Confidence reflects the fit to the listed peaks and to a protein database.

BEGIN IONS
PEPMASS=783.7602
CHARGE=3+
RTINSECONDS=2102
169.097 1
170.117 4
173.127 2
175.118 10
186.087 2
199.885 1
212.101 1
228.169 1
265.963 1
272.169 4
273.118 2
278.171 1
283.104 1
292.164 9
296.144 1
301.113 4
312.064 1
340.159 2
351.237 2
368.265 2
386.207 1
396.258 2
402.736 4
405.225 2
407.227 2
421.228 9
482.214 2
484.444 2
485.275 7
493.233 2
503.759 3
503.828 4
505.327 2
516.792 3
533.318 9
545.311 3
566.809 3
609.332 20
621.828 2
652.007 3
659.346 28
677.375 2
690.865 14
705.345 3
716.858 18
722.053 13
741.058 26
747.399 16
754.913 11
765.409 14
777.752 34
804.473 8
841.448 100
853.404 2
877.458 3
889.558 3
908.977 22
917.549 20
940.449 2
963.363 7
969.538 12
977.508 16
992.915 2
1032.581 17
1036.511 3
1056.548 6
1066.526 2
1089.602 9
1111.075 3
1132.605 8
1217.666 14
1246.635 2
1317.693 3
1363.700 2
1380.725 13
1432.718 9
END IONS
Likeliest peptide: KGPLHGTLIN(+0.98)GQYKPLNNLDR 99%
Monoisotopic mass: 2348.2601 Da; Error: -0.6 ppm; Matched intensity: 82%; Backbone bonds with an ion: 12 of 20; Precursor neutral mass: 2348.259 Da; Residues the ladder does not order: P3-L4, G6-L8, P15-D20
Fragment annotation:
175.118: y1
841.448: y7
421.228: y7^2
969.538: y8
485.275: y8^2
1132.605: y9
566.809: y9^2
1317.693: y11
659.346: y11^2
1432.718: y12
716.858: y12^2
908.977: y16^2
977.508: y17^2
722.053: y19^3
1111.075: y20^2
741.058: y20^3
396.258: b4
533.318: b5
804.473: b8
402.736: b8^2
917.549: b9
1032.581: b10
516.792: b10^2
1089.602: b11
545.311: b11^2
1217.666: b12
609.332: b12^2
1380.725: b13
690.865: b13^2
754.913: b14^2
273.118: y2-NH3
386.207: y3-NH3
621.828: y10-H2O^2
169.097: b2-NH3
1363.700: b13-NH3
368.265: a4
889.558: a9
777.752: parent-H2O^3
186.087: GQ internal
292.164: YK internal
301.113: N(+0.98)GQ internal
405.225: GPLH internal

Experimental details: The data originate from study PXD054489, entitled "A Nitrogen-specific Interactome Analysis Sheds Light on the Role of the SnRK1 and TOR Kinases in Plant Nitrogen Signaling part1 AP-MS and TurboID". Source organism: Arabidopsis thaliana. Sample conditions: strain: PSB-D cell culture; material: cell suspension culture cells. The digest was prepared with trypsin. The mass spectrometer was Q Exactive.